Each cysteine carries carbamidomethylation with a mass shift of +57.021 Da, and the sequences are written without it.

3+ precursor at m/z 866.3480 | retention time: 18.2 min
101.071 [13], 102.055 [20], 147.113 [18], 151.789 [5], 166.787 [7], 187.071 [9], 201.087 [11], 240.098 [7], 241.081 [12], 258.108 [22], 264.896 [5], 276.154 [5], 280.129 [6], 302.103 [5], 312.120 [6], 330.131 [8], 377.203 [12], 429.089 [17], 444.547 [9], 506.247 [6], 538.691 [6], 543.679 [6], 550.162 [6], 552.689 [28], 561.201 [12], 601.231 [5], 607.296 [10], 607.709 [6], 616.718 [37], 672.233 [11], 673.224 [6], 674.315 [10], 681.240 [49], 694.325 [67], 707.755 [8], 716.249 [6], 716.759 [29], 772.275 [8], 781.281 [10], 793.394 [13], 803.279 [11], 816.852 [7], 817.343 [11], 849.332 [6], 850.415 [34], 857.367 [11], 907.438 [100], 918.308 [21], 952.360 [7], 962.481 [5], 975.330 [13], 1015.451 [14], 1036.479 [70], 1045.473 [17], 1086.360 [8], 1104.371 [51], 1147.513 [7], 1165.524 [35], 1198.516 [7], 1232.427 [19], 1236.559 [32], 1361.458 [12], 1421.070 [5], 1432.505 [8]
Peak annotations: Q immonium = 101.07; E immonium = 102.06; y1 = 147.11; internal GE = 187.07; internal EA = 201.09; internal EQ-H2O = 240.10; internal EQ = 258.11; y2 = 276.15; internal EAE-H2O = 312.12; internal EAE = 330.13; y3 = 377.20; y4 = 506.25; b11-H2O^2+ = 543.68; b11^2+ = 552.69; y5 = 607.30; b12-H2O^2+ = 607.71; b12^2+ = 616.72; b13-H2O^2+ = 672.23; b13^2+ = 681.24; y6 = 694.33; b14-H2O^2+ = 707.76; b7 = 716.25; b14^2+ = 716.76; b15-H2O^2+ = 772.28; b15^2+ = 781.28; y7 = 793.39; b8 = 803.28; y8 = 850.42; y9 = 907.44; b9 = 918.31; b19^2+ = 952.36; b10 = 975.33; y10 = 1036.48; b11-H2O = 1086.36; b11 = 1104.37; y11-H2O = 1147.51; y11 = 1165.52; b12 = 1232.43; y12 = 1236.56; b14 = 1432.51
First choice: SSDSHSDSDGEQEAEEGGVSTETEK [very strong, 99%]
Elemental formula: C99H153N29O53
Calculated mass: 2596.0169 Da
Protein: WW domain-binding protein 4 (WBP4, O75554)
Protein positions: 222-246
Protein's organism: Homo sapiens
Measured neutral mass: 2596.022 Da

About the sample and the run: Organism(s): Homo sapiens. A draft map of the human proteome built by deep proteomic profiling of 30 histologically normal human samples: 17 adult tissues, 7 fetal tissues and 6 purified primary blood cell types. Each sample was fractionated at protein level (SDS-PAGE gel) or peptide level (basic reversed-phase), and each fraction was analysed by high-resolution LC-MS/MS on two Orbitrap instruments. The sample: clinical group: histologically normal; time: adult; material: adrenal gland; extract: basic reversed-phase peptide fractionation; method: basic reversed-phase fractionation, LTQ Orbitrap Velos; fraction: 19. Digest: trypsin. Note that fragmentation was by HCD.